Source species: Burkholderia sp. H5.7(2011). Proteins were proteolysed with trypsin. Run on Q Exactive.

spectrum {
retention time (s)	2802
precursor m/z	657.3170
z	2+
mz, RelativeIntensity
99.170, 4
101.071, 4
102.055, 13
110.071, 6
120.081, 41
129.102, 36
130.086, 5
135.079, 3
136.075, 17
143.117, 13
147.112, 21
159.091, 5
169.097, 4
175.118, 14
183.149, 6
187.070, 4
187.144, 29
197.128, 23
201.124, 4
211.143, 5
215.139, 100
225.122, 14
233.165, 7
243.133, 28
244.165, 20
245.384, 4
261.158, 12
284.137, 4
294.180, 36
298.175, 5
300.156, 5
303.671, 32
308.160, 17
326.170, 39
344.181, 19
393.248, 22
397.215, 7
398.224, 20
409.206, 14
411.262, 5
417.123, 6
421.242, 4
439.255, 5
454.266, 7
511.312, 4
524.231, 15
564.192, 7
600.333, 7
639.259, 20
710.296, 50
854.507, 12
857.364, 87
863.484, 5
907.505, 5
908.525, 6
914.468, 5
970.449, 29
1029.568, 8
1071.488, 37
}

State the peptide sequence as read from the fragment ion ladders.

At charge 2+, a precursor m/z of 657.3170 gives a neutral mass of 1312.619 Da.

y ladder (C-terminus first), start = water + proton (19.018):
y1 147.112: +128.094 = K
y2 294.180: +147.068 = F
y3 409.206: +115.026 = D
y4 524.231: +115.025 = D
y5 639.259: +115.028 = D
y6 710.296: +71.037 = A
y7 857.364: +147.068 = F
y8 970.449: +113.085 = L/I
y9 1071.488: +101.039 = T
Spacing between the final y ion and MH+: 242.14 = a gap, perhaps E + L/I, or K + N

Here is the b series, read from the N-terminus and starting from a proton (1.007):
b2 243.133: +242.126 = a gap, perhaps E + L/I, or K + N
b3 344.181: +101.048 = T

These singly charged ions give only part of the sequence: [242.126]TLFADDDFK. Each L may be isoleucine.

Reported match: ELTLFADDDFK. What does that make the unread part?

Gap 242.126 -> EL (242.127)
Its calculated mass is 1312.619 Da, and the precursor gives 1312.619.

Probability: 99%
Ions assigned:
102.055: a1
120.081: imm F
129.102: y1-H2O
130.086: y1-NH3
147.112: y1
187.070: AD internal
215.139: a2
225.122: b2-H2O
233.165: LF-CO internal
243.133: b2
261.158: LF internal
294.180: y2
326.170: b3-H2O
344.181: b3
409.206: y3
417.123: ADDD internal
439.255: b4-H2O
524.231: y4
639.259: y5
710.296: y6
857.364: y7
970.449: y8
1071.488: y9